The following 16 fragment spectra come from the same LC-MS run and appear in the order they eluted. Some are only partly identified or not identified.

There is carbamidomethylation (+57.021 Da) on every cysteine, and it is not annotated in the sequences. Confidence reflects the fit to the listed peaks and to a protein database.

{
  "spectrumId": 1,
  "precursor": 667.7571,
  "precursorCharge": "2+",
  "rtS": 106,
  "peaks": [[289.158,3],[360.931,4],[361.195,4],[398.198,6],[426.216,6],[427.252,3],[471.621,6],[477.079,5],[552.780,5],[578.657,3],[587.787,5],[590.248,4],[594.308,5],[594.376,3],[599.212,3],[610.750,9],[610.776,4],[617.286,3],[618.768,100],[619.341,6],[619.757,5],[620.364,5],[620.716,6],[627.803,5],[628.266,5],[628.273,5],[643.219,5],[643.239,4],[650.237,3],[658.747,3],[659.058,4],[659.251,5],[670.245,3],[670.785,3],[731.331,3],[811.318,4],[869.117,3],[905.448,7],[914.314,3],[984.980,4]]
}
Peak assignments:
- 289.158: y2
- 426.216: y3
- 594.308: y5
- 643.219: b5-H3PO4
- 811.318: b7-H3PO4
- 618.768: p-H3PO4^2
- 658.747: p-H2O^2
- 659.251: p-NH3^2
Interpretation: SRSY[+79.9663]S[+79.9663]PAHNR
Reliability: 45%
Close rivals: S[+79.9663]RSYS[+79.9663]PAHNR, probability 20%; SRS[+79.9663]YS[+79.9663]PAHNR, probability 5%; SRS[+79.9663]Y[+79.9663]SPAHNR, probability 5%
The fragments leave the site open.

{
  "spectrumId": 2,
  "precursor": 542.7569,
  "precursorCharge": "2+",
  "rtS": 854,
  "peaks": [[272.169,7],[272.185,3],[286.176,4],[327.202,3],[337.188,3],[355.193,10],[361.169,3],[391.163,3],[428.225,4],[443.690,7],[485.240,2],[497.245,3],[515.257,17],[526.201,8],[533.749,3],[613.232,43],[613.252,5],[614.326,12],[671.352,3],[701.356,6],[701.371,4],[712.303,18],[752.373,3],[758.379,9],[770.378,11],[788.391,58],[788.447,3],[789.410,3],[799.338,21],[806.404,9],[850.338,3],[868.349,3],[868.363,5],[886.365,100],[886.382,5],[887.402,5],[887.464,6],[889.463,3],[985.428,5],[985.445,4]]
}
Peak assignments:
- 272.169: y2
- 526.201: y4
- 613.232: y5
- 712.303: y6
- 799.338: y7
- 886.365: y8
- 443.690: y8^2
- 985.428: y9
- 286.176: b3
- 428.225: y4-H3PO4
- 515.257: y5-H3PO4
- 614.326: y6-H3PO4
- 701.356: y7-H3PO4
- 391.163: y7-H2O^2
- 788.391: y8-H3PO4
- 868.363: y8-H2O
- 887.464: y9-H3PO4
- 355.193: b4-H2O
- 533.749: p-H2O^2
- 361.169: int(SSVS)
Interpretation: VVSSVSSS[+79.9663]PR
Reliability: 85%
Close rivals: VVSSVSS[+79.9663]SPR, probability 15%
The fragments leave the site open.
Intensity explained: 79%

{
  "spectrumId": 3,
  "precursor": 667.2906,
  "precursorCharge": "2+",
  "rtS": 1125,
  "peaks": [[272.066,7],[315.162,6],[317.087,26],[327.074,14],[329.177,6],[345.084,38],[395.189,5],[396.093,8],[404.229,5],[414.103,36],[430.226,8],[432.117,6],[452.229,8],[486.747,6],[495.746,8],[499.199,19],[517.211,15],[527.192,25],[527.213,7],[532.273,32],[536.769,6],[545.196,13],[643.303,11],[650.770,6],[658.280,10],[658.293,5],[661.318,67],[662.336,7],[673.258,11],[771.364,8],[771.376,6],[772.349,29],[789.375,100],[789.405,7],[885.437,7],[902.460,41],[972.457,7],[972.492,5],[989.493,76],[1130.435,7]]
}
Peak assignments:
- 532.273: y5
- 661.318: y6
- 789.375: y7
- 395.189: y7^2
- 902.460: y8
- 989.493: y9
- 345.084: b2
- 432.117: b3
- 545.196: b4
- 673.258: b5
- 1130.435: b9
- 315.162: y3-NH3
- 643.303: y6-H2O
- 771.364: y7-H2O
- 772.349: y7-NH3
- 885.437: y8-NH3
- 972.457: y9-NH3
- 536.769: y10-H2O^2
- 327.074: b2-H2O
- 414.103: b3-H2O
- 527.192: b4-H2O
- 317.087: a2
- 658.280: p-H2O^2
Interpretation: Y[+79.9663]TSLQEEAQGK
Reliability: 99%
Intensity explained: 81%

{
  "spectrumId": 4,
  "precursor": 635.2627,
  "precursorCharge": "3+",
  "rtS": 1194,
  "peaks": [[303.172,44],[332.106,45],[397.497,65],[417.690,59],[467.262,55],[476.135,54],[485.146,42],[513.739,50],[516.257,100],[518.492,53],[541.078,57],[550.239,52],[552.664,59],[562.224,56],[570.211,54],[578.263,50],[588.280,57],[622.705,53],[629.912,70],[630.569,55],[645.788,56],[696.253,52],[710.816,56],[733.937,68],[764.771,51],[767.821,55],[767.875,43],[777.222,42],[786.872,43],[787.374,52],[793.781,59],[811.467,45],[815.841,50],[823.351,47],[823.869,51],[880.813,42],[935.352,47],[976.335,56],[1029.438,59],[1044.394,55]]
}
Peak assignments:
- 588.280: y8^2
- 645.788: y9^2
- 767.821: y11^2
- 485.146: b4
- 823.351: y12-H2O^2
Interpretation: [-17.0265]-QEEDEDY[+79.9663]REFPQKK
Reliability: 90%
Intensity explained: 12%

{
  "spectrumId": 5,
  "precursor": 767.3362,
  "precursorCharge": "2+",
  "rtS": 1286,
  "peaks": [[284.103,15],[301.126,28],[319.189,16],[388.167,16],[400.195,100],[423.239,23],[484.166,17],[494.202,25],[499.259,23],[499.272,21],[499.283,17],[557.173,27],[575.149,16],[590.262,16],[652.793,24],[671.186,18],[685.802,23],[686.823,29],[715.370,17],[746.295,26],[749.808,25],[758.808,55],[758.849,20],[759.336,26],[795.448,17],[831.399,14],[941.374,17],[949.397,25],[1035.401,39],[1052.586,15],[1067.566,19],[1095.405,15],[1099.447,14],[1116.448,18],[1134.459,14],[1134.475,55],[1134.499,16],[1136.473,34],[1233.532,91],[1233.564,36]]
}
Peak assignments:
- 590.262: y4
- 1035.401: y9
- 1134.475: y10
- 1233.532: y11
- 685.802: y12^2
- 301.126: b2
- 400.195: b3
- 499.272: b4
- 1116.448: y10-H2O
- 758.808: p-NH3^2
Interpretation: YHVVSGADDY[+79.9663]TVK
Reliability: 90%
Intensity explained: 42%

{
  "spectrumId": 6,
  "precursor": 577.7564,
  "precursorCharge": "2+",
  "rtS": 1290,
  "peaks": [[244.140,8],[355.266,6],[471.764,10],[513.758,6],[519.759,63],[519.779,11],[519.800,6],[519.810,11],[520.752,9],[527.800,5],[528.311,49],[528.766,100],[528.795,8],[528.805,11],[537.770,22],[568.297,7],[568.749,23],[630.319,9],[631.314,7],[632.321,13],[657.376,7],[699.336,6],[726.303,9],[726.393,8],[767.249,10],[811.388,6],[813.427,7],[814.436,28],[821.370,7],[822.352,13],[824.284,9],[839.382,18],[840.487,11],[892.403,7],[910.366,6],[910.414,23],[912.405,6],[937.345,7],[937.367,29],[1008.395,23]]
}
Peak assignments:
- 244.140: b2
- 767.249: b5
- 824.284: b6
- 937.367: b7
- 1008.395: b8
- 726.303: b6-H3PO4
- 839.382: b7-H3PO4
- 910.414: b8-H3PO4
- 528.766: p-H3PO4^2
- 568.749: p-H2O^2
Interpretation: RSS[+79.9663]LY[+79.9663]GIAK
Reliability: 80%
Close rivals: RS[+79.9663]SLY[+79.9663]GIAK, probability 15%
The fragments leave the site open.

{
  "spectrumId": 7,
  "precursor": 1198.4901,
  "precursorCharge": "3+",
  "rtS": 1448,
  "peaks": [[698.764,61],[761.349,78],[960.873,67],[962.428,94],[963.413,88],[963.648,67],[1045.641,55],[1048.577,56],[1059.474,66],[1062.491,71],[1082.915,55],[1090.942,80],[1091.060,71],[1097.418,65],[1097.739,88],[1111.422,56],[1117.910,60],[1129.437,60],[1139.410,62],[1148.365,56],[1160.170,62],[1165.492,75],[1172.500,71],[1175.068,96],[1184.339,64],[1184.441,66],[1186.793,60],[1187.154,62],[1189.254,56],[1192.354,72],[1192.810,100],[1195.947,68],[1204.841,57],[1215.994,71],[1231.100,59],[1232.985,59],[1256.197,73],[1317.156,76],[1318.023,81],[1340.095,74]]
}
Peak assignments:
- 761.349: y6
- 962.428: y8
- 1139.410: b20^2
- 1195.947: b21^2
- 1192.810: p-NH3^3
Interpretation: KGNENQDES[+79.9663]QTSASSCDETEIQISNQEEAER
Reliability: 15%
Close rivals: KGNENQDESQTS[+79.9663]ASSCDETEIQISNQEEAER, probability 10%; KGNENQDESQTSAS[+79.9663]SCDETEIQISNQEEAER, probability 10%; KGNENQDESQTSASSCDET[+79.9663]EIQISNQEEAER, probability 10%
The fragments leave the site open.

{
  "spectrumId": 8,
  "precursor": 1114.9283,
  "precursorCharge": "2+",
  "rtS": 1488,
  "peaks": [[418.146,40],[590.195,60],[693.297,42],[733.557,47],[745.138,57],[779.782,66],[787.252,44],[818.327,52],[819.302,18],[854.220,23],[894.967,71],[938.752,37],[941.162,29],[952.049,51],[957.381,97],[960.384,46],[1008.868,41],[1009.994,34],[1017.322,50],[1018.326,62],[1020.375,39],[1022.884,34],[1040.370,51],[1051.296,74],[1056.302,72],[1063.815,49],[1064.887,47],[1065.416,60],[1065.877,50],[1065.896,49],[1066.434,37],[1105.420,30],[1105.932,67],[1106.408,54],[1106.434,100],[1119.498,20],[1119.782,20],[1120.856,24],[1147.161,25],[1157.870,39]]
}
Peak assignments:
- 418.146: y2
- 590.195: y4
- 1020.375: y8
- 1105.932: p-H2O^2
- 1106.408: p-NH3^2
- 1106.434: p-H2O^2+i
Interpretation: NVPHEDICEDSDIDGDY[+79.9663]R
Reliability: 60%

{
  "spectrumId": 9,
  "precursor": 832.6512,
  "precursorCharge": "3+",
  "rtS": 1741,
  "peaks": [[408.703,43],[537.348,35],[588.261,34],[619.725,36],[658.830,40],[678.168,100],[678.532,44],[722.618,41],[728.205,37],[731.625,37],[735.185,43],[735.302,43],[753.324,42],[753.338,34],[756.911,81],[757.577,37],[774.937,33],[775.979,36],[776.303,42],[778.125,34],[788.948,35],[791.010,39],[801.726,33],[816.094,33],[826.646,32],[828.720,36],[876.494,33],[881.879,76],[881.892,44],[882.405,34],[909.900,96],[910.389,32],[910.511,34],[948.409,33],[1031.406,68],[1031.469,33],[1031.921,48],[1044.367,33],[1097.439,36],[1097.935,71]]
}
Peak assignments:
- 909.900: y17^2
- 1031.406: y18^2
- 731.625: y19^3
- 678.168: b5
- 735.185: b6
- 826.646: p-H2O^3
Interpretation: DGMMY[+79.9663]GPPVGTY[+79.9663]HDPSAQEAGR
Reliability: 50%
Close rivals: DGMMY[+79.9663]GPPVGTYHDPS[+79.9663]AQEAGR, probability 5%
The fragments leave the site open.

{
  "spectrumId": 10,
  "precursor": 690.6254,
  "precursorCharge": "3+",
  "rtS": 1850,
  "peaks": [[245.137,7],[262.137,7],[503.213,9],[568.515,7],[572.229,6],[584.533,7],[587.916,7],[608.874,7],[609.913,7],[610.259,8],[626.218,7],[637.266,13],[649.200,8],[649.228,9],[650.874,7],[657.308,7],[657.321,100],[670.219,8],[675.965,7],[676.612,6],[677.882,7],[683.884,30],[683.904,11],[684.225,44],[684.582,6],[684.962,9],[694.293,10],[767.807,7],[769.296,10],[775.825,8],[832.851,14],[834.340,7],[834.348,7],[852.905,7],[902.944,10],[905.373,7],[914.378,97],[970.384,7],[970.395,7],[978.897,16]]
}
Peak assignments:
- 262.137: y2
- 637.266: y10^2
- 694.293: y11^2
- 775.825: y12^2
- 832.851: y13^2
- 914.378: y14^2
- 978.897: y15^2
- 905.373: y14-H2O^2
- 970.384: y15-NH3^2
- 503.213: b4-NH3
- 684.962: p-NH3^3
Interpretation: LEYNYNSHNVY[+79.9663]IM[+15.9949]ADK
Reliability: 85%
Intensity explained: 35%

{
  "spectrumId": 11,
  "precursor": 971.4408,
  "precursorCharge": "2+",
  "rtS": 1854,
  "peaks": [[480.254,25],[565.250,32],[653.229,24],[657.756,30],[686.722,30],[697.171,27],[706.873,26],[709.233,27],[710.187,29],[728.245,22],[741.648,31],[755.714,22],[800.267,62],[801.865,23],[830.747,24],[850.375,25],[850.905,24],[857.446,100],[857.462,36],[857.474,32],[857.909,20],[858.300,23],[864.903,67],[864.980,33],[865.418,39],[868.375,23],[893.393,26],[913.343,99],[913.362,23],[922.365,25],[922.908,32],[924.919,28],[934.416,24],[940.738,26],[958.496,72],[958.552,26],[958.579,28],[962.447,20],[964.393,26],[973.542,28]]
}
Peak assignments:
- 857.446: y9
- 958.496: y10
- 800.267: b7
- 913.343: b8
- 962.447: p-H2O^2
Interpretation: Y[+79.9663]GAGQQDLATPLESGAGAR
Reliability: 45%
Close rivals: YGAGQQDLAT[+79.9663]PLESGAGAR, probability 15%
The fragments leave the site open.

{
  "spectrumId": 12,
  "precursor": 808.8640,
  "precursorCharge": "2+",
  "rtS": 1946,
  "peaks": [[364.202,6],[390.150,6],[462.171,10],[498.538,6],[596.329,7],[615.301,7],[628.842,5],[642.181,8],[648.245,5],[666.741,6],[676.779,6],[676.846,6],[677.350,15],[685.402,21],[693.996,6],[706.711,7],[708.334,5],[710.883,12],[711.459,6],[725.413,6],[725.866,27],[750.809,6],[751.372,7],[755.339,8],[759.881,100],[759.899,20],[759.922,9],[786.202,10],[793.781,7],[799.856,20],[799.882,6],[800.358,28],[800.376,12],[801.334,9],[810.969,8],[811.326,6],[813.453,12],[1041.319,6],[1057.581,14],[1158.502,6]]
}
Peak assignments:
- 685.402: y7
- 813.453: y8
- 1057.581: y10
- 676.846: y12^2
- 462.171: b4-H3PO4
- 759.881: p-H3PO4^2
- 799.856: p-H2O^2
- 800.358: p-NH3^2
Interpretation: S[+79.9663]PKS[+79.9663]PFQPGVLGSR
Reliability: 90%
Intensity explained: 45%

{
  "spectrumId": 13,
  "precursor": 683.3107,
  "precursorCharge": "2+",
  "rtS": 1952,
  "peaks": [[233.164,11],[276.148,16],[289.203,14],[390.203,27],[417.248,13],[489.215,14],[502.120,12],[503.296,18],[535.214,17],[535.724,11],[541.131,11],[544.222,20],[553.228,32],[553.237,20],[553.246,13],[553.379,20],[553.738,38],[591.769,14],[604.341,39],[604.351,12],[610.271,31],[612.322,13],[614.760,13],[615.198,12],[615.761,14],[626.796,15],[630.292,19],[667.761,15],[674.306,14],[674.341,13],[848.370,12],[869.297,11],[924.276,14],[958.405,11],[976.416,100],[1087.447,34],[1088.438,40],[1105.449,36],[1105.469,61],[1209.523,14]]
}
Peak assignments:
- 503.296: y4
- 604.341: y5
- 976.416: y7
- 1105.449: y8
- 553.228: y8^2
- 390.203: b3
- 958.405: y7-H2O
- 1087.447: y8-H2O
- 1088.438: y8-NH3
- 544.222: y8-H2O^2
- 233.164: a2
- 674.306: p-H2O^2
- 502.120: int(EEY[+79.9663])
Interpretation: FLEEY[+79.9663]TSQLR
Reliability: 90%
Intensity explained: 46%

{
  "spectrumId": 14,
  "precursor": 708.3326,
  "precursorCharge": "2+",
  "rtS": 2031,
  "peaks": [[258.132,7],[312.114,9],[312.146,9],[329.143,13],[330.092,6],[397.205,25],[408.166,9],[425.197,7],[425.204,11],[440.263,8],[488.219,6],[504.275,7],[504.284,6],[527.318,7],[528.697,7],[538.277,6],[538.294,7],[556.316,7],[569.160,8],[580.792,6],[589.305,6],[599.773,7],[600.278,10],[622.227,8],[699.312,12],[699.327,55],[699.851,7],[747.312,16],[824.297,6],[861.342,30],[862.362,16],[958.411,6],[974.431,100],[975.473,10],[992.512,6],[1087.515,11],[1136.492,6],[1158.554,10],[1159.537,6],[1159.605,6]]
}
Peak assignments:
- 504.275: y4
- 747.312: y5
- 861.342: y6
- 974.431: y7
- 1087.515: y8
- 1158.554: y9
- 329.143: b3
- 312.114: b3-NH3
- 425.204: b4-NH3
- 538.294: b5-NH3
- 699.327: p-H2O^2
Interpretation: QEAILNY[+79.9663]ESLR
Reliability: 99%
Intensity explained: 53%

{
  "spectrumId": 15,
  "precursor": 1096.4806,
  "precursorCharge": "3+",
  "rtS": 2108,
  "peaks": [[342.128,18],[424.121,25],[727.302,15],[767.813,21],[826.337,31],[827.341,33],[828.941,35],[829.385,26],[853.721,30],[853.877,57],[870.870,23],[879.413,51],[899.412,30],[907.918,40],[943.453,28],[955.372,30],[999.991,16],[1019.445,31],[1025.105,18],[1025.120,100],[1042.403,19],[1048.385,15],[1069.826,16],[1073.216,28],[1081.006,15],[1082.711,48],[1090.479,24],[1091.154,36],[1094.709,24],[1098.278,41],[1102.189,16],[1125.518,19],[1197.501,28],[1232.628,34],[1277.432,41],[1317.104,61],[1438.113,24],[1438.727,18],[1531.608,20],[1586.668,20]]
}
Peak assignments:
- 879.413: y16^2
- 907.918: y17^2
- 943.453: y18^2
- 999.991: y19^2
- 1438.113: y26^2
- 1025.105: y28^3
- 826.337: b7
- 955.372: b8
- 1042.403: b9
- 899.412: y17-NH3^2
- 1090.479: p-H2O^3
- 342.128: int(PDE)
Interpretation: VDPTY[+79.9663]GLESSCIAGTGPDEPEKLEGAEEEK
Reliability: 90%
Intensity explained: 27%

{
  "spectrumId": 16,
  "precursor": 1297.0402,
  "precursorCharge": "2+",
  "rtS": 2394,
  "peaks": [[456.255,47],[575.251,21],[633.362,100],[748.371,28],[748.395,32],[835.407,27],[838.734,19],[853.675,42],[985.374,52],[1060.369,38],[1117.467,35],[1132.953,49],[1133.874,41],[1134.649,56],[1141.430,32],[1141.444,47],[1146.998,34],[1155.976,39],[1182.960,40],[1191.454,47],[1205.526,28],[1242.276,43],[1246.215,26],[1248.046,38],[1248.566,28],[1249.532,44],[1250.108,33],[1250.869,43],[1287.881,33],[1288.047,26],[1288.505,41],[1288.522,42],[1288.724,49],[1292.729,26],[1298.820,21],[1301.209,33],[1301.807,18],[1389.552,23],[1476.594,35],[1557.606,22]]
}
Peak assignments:
- 1141.430: y20^2
- 633.362: b6
- 748.395: b7
- 835.407: b8
- 1248.046: p-H3PO4^2
- 1288.047: p-H2O^2
- 1288.522: p-NH3^2
Interpretation: LVVGTYDSSNASDSEFS[+79.9663]DFETSR
Reliability: 20%
Close rivals: LVVGTYDSSNASDS[+79.9663]EFSDFETSR, probability 15%; LVVGTYDSSNAS[+79.9663]DSEFSDFETSR, probability 10%; LVVGTYDSSNASDSEFSDFETS[+79.9663]R, probability 10%
The fragments leave the site open.

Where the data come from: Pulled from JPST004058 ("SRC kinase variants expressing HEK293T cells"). The sample under study is from Homo sapiens. The sample: strain: HEK293T; material: cell lysate; extract: TiO2 phosphopeptide enrichment. The digesting enzyme was trypsin.